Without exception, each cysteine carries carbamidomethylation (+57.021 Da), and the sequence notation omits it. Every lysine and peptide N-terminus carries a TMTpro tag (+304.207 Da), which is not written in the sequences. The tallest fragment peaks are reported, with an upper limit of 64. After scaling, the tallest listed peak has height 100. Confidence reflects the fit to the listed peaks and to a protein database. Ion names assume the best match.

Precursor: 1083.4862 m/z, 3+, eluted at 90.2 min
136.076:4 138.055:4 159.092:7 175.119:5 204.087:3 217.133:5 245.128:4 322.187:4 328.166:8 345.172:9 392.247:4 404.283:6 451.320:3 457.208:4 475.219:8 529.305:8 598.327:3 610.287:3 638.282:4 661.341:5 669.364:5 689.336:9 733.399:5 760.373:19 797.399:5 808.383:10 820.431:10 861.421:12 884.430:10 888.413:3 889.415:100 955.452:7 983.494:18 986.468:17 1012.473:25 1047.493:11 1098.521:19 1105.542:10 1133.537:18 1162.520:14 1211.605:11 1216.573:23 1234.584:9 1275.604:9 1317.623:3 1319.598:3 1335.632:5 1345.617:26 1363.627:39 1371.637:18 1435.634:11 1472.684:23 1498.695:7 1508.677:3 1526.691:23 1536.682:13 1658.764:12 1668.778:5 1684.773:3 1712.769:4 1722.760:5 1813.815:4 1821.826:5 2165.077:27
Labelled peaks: 175.119 (y1); 322.187 (y2); 797.399 (y6); 884.430 (y7); 1047.493 (y8); 1162.520 (y9); 1275.604 (y10); 1435.634 (y11); 1536.682 (y12); 1722.760 (y13); 392.247 (b1); 529.305 (b2); 689.336 (b3); 345.172 (b3++); 760.373 (b4); 889.415 (b5); 986.468 (b6); 1133.537 (b7); 1234.584 (b8); 1363.627 (b9); 1526.691 (b10); 1712.769 (b11); 1813.815 (b12); 733.399 (y6-CH4SO); 820.431 (y7-CH4SO); 983.494 (y8-CH4SO); 1098.521 (y9-CH4SO); 1211.605 (y10-CH4SO); 1371.637 (y11-CH4SO); 1472.684 (y12-CH4SO); 1658.764 (y13-CH4SO); 1821.826 (y14-CH4SO); 1216.573 (b8-H2O); 1345.617 (b9-H2O); 1508.677 (b10-H2O); 661.341 (a3); 861.421 (a5); 1105.542 (a7); 1335.632 (a9); 1498.695 (a10); 1684.773 (a11); 217.133 (internal PF-CO); 245.128 (internal PF); 475.219 (internal EPFT); 638.282 (internal PFTEY); 136.076 (imm Y); 159.092 (imm W)
Call: SHCAEPFTEYWTCLDYSSM[+15.9949]QLFR
Posterior probability: 0.99
Modifications: oxidation on M19 | Calculated mass: 3247.4374 Da | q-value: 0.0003 | Source protein: NADH dehydrogenase [ubiquinone] 1 alpha subcomplex subunit 8 (Ndufa8, F7EXQ7) | Residues: 127-149 | Species: Rattus norvegicus | Neutral mass: 3247.437 Da | Order not fixed by the main ion series: S18-L21

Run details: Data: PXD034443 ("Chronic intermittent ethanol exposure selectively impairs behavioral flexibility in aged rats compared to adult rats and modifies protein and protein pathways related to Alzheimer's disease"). In terms of species, the sample is from Rattus norvegicus. Experimental condition: material: hippocampus; time: aged (70 weeks old at start); tmt mix: ethanol gavage and water gavage rats; fraction: 2. Peptides were produced with trypsin as the protease. Data acquired on Q Exactive HF.